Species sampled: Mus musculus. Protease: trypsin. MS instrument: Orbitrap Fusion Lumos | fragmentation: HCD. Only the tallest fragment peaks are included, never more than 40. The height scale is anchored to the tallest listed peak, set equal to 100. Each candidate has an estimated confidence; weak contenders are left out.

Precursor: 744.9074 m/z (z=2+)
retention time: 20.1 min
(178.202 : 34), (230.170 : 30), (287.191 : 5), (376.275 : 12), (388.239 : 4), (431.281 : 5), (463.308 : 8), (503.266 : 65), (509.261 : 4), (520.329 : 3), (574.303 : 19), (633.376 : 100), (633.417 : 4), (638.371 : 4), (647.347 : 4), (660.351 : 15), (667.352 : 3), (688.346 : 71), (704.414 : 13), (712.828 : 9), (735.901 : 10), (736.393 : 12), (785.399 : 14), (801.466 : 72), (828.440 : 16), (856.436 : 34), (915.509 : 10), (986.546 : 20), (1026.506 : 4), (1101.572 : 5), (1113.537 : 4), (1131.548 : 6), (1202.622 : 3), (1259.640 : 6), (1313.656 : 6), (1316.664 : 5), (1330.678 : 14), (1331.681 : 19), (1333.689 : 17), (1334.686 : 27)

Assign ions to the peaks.
y4 at 633.376; y6 at 801.466; b5 at 688.346; b3 at 503.266; b7 at 856.436; cleaved tag at 230.170; y8 at 986.546; b4 at 574.303; a7 at 828.440; a5 at 660.351; b6 at 785.399; y5 at 704.414; y1 at 376.275; p-NH3^2 at 736.393; y7 at 915.509; p-H2O^2 at 735.901; y2 at 463.308; y9 at 1101.572; b1 at 287.191; b10 at 1113.537; b9 at 1026.506; b2 at 388.239; y3 at 520.329; y10 at 1202.622

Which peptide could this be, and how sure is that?
1. [TMT6plex]-GTDANPAP[Oxidation]GSK[TMT6plex] [probable, 90%]

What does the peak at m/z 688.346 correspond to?
m/z 688.346 = b5; the first 5 residues (GTDAN), charge 1+.

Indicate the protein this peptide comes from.
Extracellular matrix protein 1 (Ecm1, Q61508), residues 547 to 557 (other genes whose proteins hold it: 2).